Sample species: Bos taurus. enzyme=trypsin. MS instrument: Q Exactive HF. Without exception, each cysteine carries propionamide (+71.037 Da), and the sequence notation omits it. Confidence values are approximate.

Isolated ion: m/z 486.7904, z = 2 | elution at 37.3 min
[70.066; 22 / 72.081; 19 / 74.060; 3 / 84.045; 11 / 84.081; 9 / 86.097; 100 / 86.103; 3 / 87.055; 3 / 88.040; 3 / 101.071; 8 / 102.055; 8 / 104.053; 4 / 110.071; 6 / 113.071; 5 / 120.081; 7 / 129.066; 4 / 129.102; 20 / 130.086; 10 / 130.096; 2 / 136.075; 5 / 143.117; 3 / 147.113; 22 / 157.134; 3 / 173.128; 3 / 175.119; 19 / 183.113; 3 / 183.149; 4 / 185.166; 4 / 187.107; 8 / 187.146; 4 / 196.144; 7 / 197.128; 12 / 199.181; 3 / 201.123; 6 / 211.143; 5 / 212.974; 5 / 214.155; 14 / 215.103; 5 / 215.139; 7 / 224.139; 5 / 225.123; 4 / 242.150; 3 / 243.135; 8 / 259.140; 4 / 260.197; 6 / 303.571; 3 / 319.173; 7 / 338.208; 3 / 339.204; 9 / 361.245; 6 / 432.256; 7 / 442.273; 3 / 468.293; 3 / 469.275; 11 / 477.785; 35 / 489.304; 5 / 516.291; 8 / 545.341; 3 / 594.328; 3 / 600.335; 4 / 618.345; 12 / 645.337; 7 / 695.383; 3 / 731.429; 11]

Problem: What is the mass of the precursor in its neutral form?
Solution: Subtract 1.00728 from the m/z and multiply the result by 2: 971.566 Da.

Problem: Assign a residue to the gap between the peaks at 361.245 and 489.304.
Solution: It works out to 128.059, which fits glutamine (Q) (residue mass 128.059).

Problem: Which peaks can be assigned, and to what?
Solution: immonium T = 74.060, immonium E-H2O = 84.045, immonium K-NH3 = 84.081, immonium L/I = 86.097, a1 = 101.071, immonium E = 102.055, y1-H2O = 129.102, y1-NH3 = 130.086, y1 = 147.113, int. TL-CO = 187.146, int. TL-H2O = 197.128, a2 = 214.155, int. TL = 215.139, b2-H2O = 224.139, b2-NH3 = 225.123, b2 = 242.150, int. LE = 243.135, y2 = 260.197, b3-NH3 = 338.208, y3 = 361.245, precursor-H2O 2+ = 477.785, y4 = 489.304, b5-H2O = 594.328, y5-H2O = 600.335, y5 = 618.345, y6 = 731.429

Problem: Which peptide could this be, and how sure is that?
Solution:
- QLLEQTLK 0.99

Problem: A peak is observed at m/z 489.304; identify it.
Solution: The ion at m/z 489.304 is y4, corresponding to the last 4 residues (QTLK), charge 1+.

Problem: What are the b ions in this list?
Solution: b2.

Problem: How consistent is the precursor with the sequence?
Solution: Taking 486.7898 as the calculated m/z, the error equals +1.1 ppm.

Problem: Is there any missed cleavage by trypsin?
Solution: No, none.